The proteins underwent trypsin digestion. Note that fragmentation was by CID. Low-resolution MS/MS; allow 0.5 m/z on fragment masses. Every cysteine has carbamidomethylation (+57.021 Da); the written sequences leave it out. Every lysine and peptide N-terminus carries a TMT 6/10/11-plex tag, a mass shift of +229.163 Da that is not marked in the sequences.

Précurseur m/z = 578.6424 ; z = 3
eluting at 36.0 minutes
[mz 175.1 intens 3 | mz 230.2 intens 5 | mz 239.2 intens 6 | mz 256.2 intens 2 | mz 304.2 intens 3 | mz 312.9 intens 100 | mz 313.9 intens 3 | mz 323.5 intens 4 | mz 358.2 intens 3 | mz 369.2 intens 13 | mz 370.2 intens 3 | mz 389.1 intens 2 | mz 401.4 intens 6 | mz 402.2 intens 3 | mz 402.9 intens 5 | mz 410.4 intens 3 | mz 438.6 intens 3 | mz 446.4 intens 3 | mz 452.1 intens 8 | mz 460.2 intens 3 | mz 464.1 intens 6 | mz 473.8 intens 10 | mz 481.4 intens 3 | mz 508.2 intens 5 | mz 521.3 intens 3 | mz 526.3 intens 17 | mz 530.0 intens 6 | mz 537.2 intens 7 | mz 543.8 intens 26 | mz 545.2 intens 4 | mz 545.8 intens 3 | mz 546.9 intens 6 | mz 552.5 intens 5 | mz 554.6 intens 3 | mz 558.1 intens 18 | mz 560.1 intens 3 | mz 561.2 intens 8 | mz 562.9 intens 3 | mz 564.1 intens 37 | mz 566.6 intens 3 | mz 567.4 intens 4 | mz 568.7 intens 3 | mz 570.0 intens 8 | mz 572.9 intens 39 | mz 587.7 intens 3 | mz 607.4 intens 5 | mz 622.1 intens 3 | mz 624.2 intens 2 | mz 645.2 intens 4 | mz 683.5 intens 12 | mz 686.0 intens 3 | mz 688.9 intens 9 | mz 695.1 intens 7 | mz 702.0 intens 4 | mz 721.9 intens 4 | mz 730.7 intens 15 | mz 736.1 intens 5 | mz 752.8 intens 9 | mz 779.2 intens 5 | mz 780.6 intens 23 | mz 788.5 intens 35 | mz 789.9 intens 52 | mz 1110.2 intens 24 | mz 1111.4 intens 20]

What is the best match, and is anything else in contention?
QYTNTTGDVRPPR, 0.99

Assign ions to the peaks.
y1 at 175.1; y5^2 at 312.9; b1 at 358.2; y3 at 369.2; b2 at 521.3; prec-18^3 at 572.9; b10^2 at 683.5; y12^2 at 688.9; b12^2 at 780.6